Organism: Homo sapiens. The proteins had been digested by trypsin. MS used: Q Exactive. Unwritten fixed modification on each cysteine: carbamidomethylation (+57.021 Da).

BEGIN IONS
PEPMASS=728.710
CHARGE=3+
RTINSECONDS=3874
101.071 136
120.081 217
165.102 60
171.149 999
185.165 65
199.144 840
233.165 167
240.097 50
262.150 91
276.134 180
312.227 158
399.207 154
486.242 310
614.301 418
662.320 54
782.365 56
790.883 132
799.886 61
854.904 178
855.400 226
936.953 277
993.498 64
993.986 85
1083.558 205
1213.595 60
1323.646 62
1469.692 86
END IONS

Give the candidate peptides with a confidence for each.
1. VVIFQQEQENK(+114.04)IQSHSR (confidence 99%)

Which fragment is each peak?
{"Imm-Q": 101.071, "Imm-F": 120.081, "a2": 171.149, "b2": 199.144, "y2": 262.150, "FQ internal": 276.134, "b3": 312.227, "y3": 399.207, "y4": 486.242, "y5": 614.301, "y10-NH3++": 662.320, "y12-NH3++": 790.883, "y13-NH3++": 854.904, "y13-NH3++ 13C": 855.400, "y14++": 936.953, "y15++": 993.498, "y8": 1083.558, "y10-NH3": 1323.646, "y11": 1469.692}

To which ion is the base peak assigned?
The ion a2 gives the peak at m/z 171.149; it corresponds to the first 2 residues (VV), charge 1+, minus CO.

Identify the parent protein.
Serine/threonine-protein phosphatase 2A 55 kDa regulatory subunit B alpha isoform (PPP2R2A, P63151), residues 52 to 68.